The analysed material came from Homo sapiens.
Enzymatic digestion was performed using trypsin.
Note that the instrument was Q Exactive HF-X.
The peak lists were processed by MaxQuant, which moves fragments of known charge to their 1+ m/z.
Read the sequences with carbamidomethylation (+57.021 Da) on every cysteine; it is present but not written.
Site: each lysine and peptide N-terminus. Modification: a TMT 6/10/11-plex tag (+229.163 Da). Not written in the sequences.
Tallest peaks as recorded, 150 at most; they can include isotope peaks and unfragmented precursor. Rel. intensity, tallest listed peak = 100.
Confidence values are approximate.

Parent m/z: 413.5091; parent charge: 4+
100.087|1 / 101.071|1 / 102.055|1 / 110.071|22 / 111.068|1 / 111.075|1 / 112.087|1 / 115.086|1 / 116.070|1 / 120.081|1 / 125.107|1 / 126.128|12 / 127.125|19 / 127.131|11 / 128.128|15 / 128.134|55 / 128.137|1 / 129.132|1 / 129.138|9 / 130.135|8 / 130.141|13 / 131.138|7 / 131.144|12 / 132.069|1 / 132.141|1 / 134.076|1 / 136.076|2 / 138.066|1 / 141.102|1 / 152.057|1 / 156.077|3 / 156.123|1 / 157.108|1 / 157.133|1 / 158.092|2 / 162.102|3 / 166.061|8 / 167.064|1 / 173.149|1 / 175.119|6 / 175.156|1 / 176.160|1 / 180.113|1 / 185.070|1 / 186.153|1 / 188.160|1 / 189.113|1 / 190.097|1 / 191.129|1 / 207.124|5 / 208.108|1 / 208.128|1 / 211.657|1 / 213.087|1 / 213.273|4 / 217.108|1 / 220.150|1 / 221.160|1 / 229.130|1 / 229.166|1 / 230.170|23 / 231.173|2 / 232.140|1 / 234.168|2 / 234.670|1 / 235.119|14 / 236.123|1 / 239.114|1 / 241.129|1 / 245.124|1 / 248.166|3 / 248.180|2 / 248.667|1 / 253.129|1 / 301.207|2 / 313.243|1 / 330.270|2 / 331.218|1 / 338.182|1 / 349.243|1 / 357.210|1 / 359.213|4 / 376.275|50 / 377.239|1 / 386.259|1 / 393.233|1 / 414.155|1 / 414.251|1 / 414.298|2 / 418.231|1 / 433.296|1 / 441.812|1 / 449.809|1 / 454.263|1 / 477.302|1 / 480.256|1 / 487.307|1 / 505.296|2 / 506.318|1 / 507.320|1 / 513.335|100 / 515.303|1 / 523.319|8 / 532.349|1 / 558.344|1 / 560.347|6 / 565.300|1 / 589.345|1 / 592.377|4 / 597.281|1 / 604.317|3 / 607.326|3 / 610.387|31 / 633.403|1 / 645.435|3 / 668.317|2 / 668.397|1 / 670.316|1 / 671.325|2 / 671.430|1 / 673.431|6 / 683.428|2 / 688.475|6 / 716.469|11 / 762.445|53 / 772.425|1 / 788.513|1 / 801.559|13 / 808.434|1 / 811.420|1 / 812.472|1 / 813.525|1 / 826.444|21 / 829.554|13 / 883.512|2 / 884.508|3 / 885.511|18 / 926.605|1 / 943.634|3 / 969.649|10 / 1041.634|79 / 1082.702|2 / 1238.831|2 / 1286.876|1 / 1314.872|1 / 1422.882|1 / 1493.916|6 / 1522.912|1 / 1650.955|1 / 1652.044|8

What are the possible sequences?
EKIPDPHK
Match probability: 0.99

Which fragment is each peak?
immonium E at 102.055, immonium H at 110.071, immonium H 13C at 111.075, tag reporter at 126.128, tag reporter at 127.125, tag reporter at 127.131, tag reporter at 128.128, tag reporter at 128.134, tag reporter at 128.137, tag reporter at 129.132, tag reporter at 129.138, tag reporter at 130.135, tag reporter at 130.141, tag reporter at 131.138, tag reporter at 131.144, tag reporter 13C at 132.141, internal PH-28 at 207.124, internal PH-28 13C at 208.128, internal PD at 213.087, tag ion at 230.170, tag ion 13C at 231.173, internal PH at 235.119, internal PH 13C at 236.123, a1 at 331.218, b1 at 359.213, y1 at 376.275, y2 at 513.335, y3-18 at 592.377, y3 at 610.387, internal KIPD at 683.428, a2 at 688.475, b2 at 716.469, a3 at 801.559, b3 at 829.554, b4 at 926.605, b5 at 1041.634

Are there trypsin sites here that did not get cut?
Total missed: 1 (after K2).

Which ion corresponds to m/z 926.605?
mz=926.605; ion=b4; description=the first 4 residues (EKIP), charge 1+